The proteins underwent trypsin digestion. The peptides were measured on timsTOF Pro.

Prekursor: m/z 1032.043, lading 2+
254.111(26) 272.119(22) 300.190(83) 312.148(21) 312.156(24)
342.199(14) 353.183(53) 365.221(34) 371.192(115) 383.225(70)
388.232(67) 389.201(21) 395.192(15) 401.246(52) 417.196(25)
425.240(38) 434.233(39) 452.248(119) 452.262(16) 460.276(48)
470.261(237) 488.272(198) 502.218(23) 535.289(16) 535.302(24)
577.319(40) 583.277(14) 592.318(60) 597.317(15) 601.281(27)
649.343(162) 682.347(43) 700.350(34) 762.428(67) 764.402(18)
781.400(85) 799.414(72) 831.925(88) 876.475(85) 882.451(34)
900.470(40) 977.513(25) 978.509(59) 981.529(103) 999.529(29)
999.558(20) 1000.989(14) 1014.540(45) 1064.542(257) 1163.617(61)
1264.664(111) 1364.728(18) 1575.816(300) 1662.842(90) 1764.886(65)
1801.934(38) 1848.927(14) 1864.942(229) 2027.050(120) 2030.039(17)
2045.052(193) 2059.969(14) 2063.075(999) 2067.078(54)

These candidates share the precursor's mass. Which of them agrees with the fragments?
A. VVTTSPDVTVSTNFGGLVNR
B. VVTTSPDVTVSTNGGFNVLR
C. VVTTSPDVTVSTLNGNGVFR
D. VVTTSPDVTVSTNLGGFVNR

The answer is VVTTSPDVTVSTNLGGFVNR, option D.

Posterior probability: 0.99
Marked peaks: 2063.08 is precursor, 1575.82 is y15, 1064.54 is y10, 470.26 is b5-H2O, 1864.94 is y18, 488.27 is b5, 649.34 is y6, 1264.66 is y12, 981.53 is b10-H2O, 1662.84 is y16, 831.93 is y16^2, 781.40 is b8-H2O, 876.48 is y8, 300.19 is b3, 799.41 is b8, 383.23 is b4-H2O, 388.23 is y3, 762.43 is y7, 1163.62 is y11, 592.32 is y5, 401.25 is b4, 460.28 is a5, 682.35 is b7-H2O, 900.47 is b9, 882.45 is y17^2, 700.35 is b7, 999.53 is b10, 977.51 is y9, 312.16 is internal PDV, 535.30 is y4, 389.20 is internal VTTS